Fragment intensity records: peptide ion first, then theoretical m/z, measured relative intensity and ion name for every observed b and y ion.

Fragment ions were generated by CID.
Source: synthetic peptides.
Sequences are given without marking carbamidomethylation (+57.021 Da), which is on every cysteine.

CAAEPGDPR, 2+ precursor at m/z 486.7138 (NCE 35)
272.172(100) "y2+"
701.256(76) "b7+"
432.155(41) "b4+"
541.273(40) "y5+"
741.353(15) "y7+"
303.112(10) "b3+"
232.075(8) "b2+"
670.315(8) "y6+"
175.119(3) "y1+"
529.208(1) "b5+"
586.229(1) "b6+"
444.220(1) "y4+"
387.199(1) "y3+"
812.390(1) "y8+"
371.180(1) "y7++"
406.698(1) "y8++"
222.614(1) "y4++"
798.309(1) "b8+"

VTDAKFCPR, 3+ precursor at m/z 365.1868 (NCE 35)
201.123(100) "b2+"
354.187(19) "y5++"
579.271(13) "y4+"
316.150(9) "b3+"
272.172(6) "y2+"
432.202(5) "y3+"
460.221(2) "b8++"
411.694(2) "b7++"
387.187(1) "b4+"
175.119(1) "y1+"
515.282(1) "b5+"
707.366(1) "y5+"
258.145(1) "b5++"
136.589(1) "y2++"
778.403(1) "y6+"
822.381(1) "b7+"
662.351(1) "b6+"

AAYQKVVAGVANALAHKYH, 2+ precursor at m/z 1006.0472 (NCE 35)
928.513(100) "b18++"
1180.622(52) "y11+"
1251.659(50) "y12+"
1350.728(45) "y13+"
1449.796(27) "y14+"
846.981(26) "b17++"
760.435(25) "b7+"
1024.532(25) "y9+"
831.472(24) "b8+"
661.367(24) "b6+"
987.562(20) "b10+"
953.495(20) "y8+"
1564.859(13) "b16+"
584.294(12) "y4+"
1427.801(11) "b15+"
655.331(11) "y5+"
1692.954(10) "b17+"
935.010(10) "y17++"
1058.599(10) "b11+"
1123.601(9) "y10+"
1356.763(9) "b14+"
789.449(8) "y15++"
888.494(8) "b9+"
447.235(7) "y3+"
562.298(7) "b5+"
562.304(7) "y10++"
768.415(7) "y6+"
839.452(6) "y7+"
434.203(6) "b4+"
853.478(5) "y16++"
970.529(5) "y18++"
1243.679(5) "b13+"
1577.891(5) "y15+"
1172.642(5) "b12+"
782.933(3) "b16++"
319.140(3) "y2+"
1856.018(2) "b18+"
626.333(1) "y12++"
306.145(1) "b3+"
714.404(1) "b15++"
725.402(1) "y14++"
678.885(1) "b14++"
1705.950(1) "y16+"
494.285(1) "b10++"
512.770(1) "y9++"
622.343(1) "b13++"
1869.013(1) "y17+"

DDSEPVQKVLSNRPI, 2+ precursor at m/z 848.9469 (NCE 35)
625.883(100) "y11++"
733.920(76) "y13++"
699.415(56) "y6+"
791.433(49) "y14++"
798.483(45) "y7+"
586.331(37) "y5+"
926.578(35) "y8+"
734.873(33) "b13++"
1250.758(25) "y11+"
1054.637(24) "y9+"
998.479(19) "b9+"
1111.563(12) "b10+"
499.299(7) "y4+"
771.316(5) "b7+"
1153.705(5) "y10+"
643.257(5) "b6+"
385.256(3) "y3+"
527.822(3) "y9++"
783.400(3) "b14++"
690.404(2) "y12++"
1468.739(2) "b13+"
899.411(2) "b8+"
447.136(2) "b4+"
1198.595(2) "b11+"
318.093(2) "b3+"
1312.638(2) "b12+"
544.189(1) "b5+"
577.356(1) "y10++"
556.285(1) "b10++"
1379.801(1) "y12+"
463.793(1) "y8++"
450.209(1) "b8++"
1466.833(1) "y13+"
1581.859(1) "y14+"

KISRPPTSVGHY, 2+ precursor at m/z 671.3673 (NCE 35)
580.830(100) "b11++"
663.310(47) "y6+"
607.320(27) "y11++"
1023.595(26) "b10+"
857.415(26) "y8+"
966.573(24) "b9+"
485.319(21) "b4+"
1100.548(16) "y10+"
562.262(12) "y5+"
550.778(11) "y10++"
319.140(9) "y2+"
376.162(9) "y3+"
1213.632(5) "y11+"
867.505(5) "b8+"
475.230(4) "y4+"
780.473(4) "b7+"
582.372(4) "b5+"
483.790(3) "b9++"
507.262(3) "y9++"
1160.653(3) "b11+"
1013.516(2) "y9+"
512.301(2) "b10++"
760.362(2) "y7+"
429.211(1) "y8++"
679.425(1) "b6+"
329.218(1) "b3+"
340.216(1) "b6++"
434.256(1) "b8++"
242.186(1) "b2+"
332.158(1) "y6++"

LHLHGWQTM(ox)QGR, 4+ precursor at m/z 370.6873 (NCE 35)
360.199(100) "y3+"
232.140(27) "y2+"
487.254(23) "b8++"
436.730(18) "b7++"
416.870(14) "b10+++"
560.771(10) "b9++"
304.645(9) "y5++"
251.150(9) "b2+"
456.219(8) "y11+++"
325.172(7) "b8+++"
507.234(6) "y4+"
374.183(6) "b9+++"
254.121(6) "y4++"
364.234(4) "b3+"
490.224(3) "y8++"
180.603(3) "y3++"
435.877(2) "b11+++"
175.119(2) "y1+"
501.293(1) "b4+"
461.714(1) "y7++"
248.803(1) "b6+++"
186.776(1) "b5+++"
167.769(1) "b4+++"
744.394(1) "b6+"
872.453(1) "b7+"
653.311(1) "b11++"
558.315(1) "b5+"
608.282(1) "y5+"
372.701(1) "b6++"
372.838(1) "y9+++"
736.341(1) "y6+"
126.079(1) "b2++"
973.500(1) "b8+"

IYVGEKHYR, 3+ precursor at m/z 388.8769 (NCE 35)
444.738(100) "y7++"
526.270(35) "y8++"
277.155(11) "b2+"
475.241(4) "y3+"
395.204(4) "y6++"
238.124(3) "y3++"
376.223(2) "b3+"
302.172(2) "y4++"
338.182(1) "y2+"
562.287(1) "b5+"
414.224(1) "b7++"
345.695(1) "b6++"
366.693(1) "y5++"
175.119(1) "y1+"
603.336(1) "y4+"
789.400(1) "y6+"
690.382(1) "b6+"
433.245(1) "b4+"
732.379(1) "y5+"
169.595(1) "y2++"
888.469(1) "y7+"

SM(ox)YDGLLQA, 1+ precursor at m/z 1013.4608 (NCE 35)
924.413(100) "b8+"
796.355(98) "b7+"
683.271(42) "b6+"
779.393(19) "y7+"
513.165(8) "b4+"
616.330(5) "y6+"
501.303(4) "y5+"
570.186(2) "b5+"
398.138(1) "b3+"
331.198(1) "y3+"
926.429(1) "y8+"
444.282(1) "y4+"

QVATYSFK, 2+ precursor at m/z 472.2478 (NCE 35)
544.277(100) "y4+"
381.213(60) "y3+"
716.361(49) "y6+"
645.324(32) "y5+"
358.684(19) "y6++"
294.181(8) "y2+"
228.134(8) "b2+"
147.113(2) "y1+"
299.171(2) "b3+"
797.383(1) "b7+"
815.430(1) "y7+"
650.314(1) "b6+"
400.219(1) "b4+"
323.166(1) "y5++"

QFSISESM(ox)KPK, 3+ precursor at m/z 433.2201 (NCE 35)
411.705(100) "y7++"
585.297(58) "y10++"
576.274(54) "b10++"
511.763(50) "y9++"
468.247(19) "y8++"
527.747(14) "b9++"
303.668(13) "y5++"
147.113(12) "y1+"
606.328(10) "y5+"
276.134(9) "b2+"
244.166(9) "y2+"
368.189(8) "y6++"
476.250(7) "b4+"
519.296(4) "y4+"
363.166(3) "b3+"
260.152(3) "y4++"
692.325(3) "b6+"
372.261(2) "y3+"
1054.487(1) "b9+"
822.403(1) "y7+"
779.357(1) "b7+"
735.371(1) "y6+"